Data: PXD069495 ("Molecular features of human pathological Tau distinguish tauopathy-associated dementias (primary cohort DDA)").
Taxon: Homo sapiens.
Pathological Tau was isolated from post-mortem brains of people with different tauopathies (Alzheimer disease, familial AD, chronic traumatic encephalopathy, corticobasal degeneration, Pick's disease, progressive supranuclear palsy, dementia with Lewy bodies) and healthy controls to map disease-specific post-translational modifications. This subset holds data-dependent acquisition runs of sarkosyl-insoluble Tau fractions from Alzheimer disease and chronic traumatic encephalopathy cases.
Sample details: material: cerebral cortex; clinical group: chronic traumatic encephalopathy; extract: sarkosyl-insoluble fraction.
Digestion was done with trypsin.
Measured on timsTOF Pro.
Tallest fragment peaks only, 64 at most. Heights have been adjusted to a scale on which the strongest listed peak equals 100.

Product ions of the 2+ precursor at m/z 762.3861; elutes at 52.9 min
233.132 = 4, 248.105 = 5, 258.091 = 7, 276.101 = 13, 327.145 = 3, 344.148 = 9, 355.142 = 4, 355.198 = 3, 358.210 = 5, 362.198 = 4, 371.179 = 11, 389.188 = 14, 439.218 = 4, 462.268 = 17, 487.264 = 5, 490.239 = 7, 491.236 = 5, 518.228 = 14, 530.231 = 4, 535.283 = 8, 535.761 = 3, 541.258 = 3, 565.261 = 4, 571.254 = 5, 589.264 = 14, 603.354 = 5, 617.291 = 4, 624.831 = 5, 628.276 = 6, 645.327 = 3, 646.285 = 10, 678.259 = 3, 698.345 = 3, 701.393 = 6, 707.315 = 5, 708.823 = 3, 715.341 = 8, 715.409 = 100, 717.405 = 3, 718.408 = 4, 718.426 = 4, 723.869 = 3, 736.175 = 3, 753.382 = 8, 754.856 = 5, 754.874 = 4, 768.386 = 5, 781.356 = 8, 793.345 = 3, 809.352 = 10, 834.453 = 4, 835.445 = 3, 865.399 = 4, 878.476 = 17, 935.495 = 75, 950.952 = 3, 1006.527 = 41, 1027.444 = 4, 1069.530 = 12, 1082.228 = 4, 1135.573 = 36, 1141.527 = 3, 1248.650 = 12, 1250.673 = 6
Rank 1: C[Propionamide]TIEAGYPGVLSSR
Probability: 0.99
Chemical formula: C65H106N18O22S; Theoretical neutral mass: 1522.7450 Da; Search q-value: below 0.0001; Protein's organism: Homo sapiens; Residues the ladder does not order: C1-T2, P8-V10, L11-R14
Peak labels: 248.105 a2; 258.091 b2-18; 276.101 b2; 358.210 y7(2+); 371.179 b3-18; 389.188 b3; 462.268 y4; 518.228 b4; 571.254 b5-18; 589.264 b5; 624.831 y12(2+); 628.276 b6-18; 646.285 b6; 715.409 y7; 753.382 parent-18(2+); 781.356 a7; 809.352 b7; 878.476 y8; 935.495 y9; 1006.527 y10; 1135.573 y11; 1248.650 y12